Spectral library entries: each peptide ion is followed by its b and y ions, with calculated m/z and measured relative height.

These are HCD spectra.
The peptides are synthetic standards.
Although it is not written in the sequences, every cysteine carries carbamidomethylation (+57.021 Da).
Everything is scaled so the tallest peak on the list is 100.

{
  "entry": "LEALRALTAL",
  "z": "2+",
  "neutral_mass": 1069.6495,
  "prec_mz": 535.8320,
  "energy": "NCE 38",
  "peak_mz": [132.102, 203.139, 243.134, 304.187, 314.171, 327.700, 470.285, 583.356, 644.409, 654.393, 757.493, 767.477, 828.530, 868.525, 939.562, 957.573],
  "intensity": [34, 19, 34, 2, 8, 2, 2, 11, 9, 17, 15, 18, 100, 26, 24, 38],
  "annotation": ["y1", "y2", "b2", "y3", "b3", "b6^2", "b9^2", "b5", "y6", "b6", "y7", "b7", "y8", "b8", "b9", "y9"]
}

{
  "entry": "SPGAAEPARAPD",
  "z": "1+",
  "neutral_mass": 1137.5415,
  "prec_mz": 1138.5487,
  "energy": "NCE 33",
  "peak_mz": [302.135, 313.151, 384.188, 513.230, 626.326, 837.421, 908.458, 954.464, 1005.511, 1051.517],
  "intensity": [8, 11, 17, 21, 100, 34, 23, 56, 14, 14],
  "annotation": ["y3", "b4", "b5", "b6", "y6", "b9", "b10", "y10", "b11", "y11"]
}

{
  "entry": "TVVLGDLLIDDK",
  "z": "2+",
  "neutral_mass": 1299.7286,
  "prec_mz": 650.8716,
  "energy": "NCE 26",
  "peak_mz": [147.113, 201.123, 262.140, 300.192, 377.167, 413.276, 470.297, 490.251, 501.279, 550.814, 585.324, 603.335, 698.408, 716.419, 811.492, 831.446, 888.467, 1001.551, 1039.603, 1100.620],
  "intensity": [2, 93, 6, 62, 13, 11, 2, 10, 3, 18, 2, 7, 2, 8, 2, 10, 100, 74, 1, 91],
  "annotation": ["y1", "b2", "y2", "b3", "y3", "b4", "b5", "y4", "y9^2", "y10^2", "b6", "y5", "b7", "y6", "b8", "y7", "y8", "y9", "b10", "y10"]
}

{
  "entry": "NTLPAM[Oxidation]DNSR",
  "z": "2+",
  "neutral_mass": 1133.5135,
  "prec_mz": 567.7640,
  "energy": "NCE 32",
  "peak_mz": [175.119, 216.098, 329.182, 376.194, 403.677, 460.219, 491.221, 638.256, 709.293, 806.346, 919.430],
  "intensity": [1, 37, 10, 6, 45, 12, 3, 5, 8, 100, 9],
  "annotation": ["y1", "b2", "b3", "y3", "y7^2", "y8^2", "y4", "y5", "y6", "y7", "y8"]
}